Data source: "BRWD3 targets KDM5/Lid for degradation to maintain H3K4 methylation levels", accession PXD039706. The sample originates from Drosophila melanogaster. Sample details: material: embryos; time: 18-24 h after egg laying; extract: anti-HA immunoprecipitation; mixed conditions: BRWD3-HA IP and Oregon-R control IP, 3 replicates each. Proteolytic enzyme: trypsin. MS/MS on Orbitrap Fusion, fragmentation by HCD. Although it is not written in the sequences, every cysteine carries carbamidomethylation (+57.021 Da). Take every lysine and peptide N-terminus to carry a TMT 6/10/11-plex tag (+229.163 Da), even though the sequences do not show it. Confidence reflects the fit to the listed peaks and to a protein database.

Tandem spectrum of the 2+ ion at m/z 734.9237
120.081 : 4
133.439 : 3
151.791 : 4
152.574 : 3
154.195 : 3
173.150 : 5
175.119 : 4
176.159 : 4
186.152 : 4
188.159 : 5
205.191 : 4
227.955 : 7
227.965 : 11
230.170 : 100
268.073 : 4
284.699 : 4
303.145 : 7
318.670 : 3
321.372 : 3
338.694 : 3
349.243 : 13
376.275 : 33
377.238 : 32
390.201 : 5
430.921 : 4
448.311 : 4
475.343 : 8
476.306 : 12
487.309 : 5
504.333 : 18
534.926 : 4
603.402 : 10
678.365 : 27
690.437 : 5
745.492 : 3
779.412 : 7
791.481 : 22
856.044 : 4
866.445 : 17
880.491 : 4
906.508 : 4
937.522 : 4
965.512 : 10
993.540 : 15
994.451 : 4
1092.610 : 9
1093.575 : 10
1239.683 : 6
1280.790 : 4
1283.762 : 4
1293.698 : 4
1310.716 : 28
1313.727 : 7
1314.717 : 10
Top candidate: FVSDTSVQK
Confidence in the match: firm, 99%
Also possible: none found
PTMs: only the fixed ones | Molecular formula: C60[13C]8H111N13[15N]2O20 | Theoretical neutral mass: 1467.8339 Da | From protein: Protein tolkin (tok, Q9VC47) | Location: 936-944 | Protein's organism: Drosophila melanogaster | Observed mass: 1467.833 Da | Order not shown by the fragments: none
Identified fragments: 376.275 y1; 504.333 y2; 603.402 y3; 690.437 y4; 791.481 y5; 906.508 y6; 993.540 y7; 1092.610 y8; 377.238 b1; 476.306 b2; 678.365 b4; 779.412 b5; 866.445 b6; 965.512 b7; 1093.575 b8; 487.309 y2-NH3; 349.243 a1; 448.311 a2; 937.522 a7; 120.081 Imm-F; 230.170 tag ion